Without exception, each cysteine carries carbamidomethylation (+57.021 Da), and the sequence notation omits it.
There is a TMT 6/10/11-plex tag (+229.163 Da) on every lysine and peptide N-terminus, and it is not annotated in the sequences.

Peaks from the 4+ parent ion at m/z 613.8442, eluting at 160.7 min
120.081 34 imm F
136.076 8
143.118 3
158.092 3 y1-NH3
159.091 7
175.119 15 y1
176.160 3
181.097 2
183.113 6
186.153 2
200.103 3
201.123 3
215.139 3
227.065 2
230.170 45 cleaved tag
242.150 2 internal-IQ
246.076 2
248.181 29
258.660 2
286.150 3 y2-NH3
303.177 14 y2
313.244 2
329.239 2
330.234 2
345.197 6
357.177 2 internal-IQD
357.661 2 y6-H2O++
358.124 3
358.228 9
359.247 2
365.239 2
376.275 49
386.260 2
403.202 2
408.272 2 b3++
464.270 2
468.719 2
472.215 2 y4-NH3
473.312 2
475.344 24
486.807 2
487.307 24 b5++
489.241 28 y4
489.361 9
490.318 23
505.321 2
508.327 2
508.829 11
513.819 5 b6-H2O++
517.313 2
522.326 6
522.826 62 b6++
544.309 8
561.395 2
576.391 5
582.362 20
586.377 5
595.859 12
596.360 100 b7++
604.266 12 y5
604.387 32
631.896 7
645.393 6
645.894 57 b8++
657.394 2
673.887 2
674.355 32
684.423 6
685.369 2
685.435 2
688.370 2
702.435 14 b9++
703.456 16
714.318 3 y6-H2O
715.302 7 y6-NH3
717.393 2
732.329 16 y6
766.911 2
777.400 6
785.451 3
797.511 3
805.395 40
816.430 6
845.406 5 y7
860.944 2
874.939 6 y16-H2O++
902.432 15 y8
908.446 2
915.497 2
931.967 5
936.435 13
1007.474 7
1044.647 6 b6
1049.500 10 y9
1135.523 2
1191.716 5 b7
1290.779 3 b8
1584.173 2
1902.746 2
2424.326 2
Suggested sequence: KVEGTAFVIFGIQDGEQR - very strong
Molecular formula: C105[13C]8H180N26[15N]2O32
Explained intensity: 50%
Bonds covered: 13 of 17
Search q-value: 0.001
Probable second peptide in the scan: DVTEMMAQVEVK [z=3] - y1 376.275, y2 475.344, y3 604.387, b4 674.355, y4 703.456, b5 805.395, b6 936.435, b7 1007.474

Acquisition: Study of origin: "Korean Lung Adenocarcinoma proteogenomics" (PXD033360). The biological material was derived from Homo sapiens. Recorded for this sample: material: lung tissue; clinical group: never-smoker lung adenocarcinoma without EGFR or ALK alteration; extract: tryptic peptides, high-pH reversed-phase fraction, global proteome; fraction: 15. Peptides were generated by digestion with trypsin. Measured on Q Exactive (HCD).